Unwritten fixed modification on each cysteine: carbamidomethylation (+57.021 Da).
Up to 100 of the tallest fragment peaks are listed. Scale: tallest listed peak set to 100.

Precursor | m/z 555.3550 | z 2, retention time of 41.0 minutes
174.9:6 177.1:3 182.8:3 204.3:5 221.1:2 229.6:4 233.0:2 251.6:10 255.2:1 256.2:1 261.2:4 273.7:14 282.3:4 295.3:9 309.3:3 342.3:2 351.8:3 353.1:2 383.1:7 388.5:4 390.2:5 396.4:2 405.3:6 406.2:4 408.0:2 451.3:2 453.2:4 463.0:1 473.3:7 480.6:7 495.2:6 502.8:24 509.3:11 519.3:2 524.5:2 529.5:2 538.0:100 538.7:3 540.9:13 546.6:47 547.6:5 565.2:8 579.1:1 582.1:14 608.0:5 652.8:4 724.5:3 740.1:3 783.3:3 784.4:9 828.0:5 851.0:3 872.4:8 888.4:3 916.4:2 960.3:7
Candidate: PLANVLNKLK
ID confidence: tentative
Observed mass: 1108.695 Da
Annotation:
- b5, 495.2
- precursor-H2O++, 546.6

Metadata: Species in the dataset: Acetobacterium wieringae and Anaerotignum neopropionicum DSM 3847. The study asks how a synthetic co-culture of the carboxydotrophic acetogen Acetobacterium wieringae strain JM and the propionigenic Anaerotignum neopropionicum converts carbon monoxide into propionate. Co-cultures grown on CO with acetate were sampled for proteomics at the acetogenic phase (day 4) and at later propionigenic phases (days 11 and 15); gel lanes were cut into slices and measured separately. Sample details: strain: Acetobacterium wieringae strain JM + Anaerotignum neopropionicum DSM 3847; material: cell pellet; treatment: carbon monoxide with 20 mM acetate; medium: basal medium with 1 mM formate, 0.1 g/L yeast extract, 20 mM acetate, CO/N2/CO2 (50:30:20) headspace; time: day 15; extract: SDS lysate, in-gel trypsin digest; fraction: gel slice 4. Protease: trypsin. Run on LTQ Orbitrap, fragmented with CID. Fragment m/z values are accurate only to about 0.5.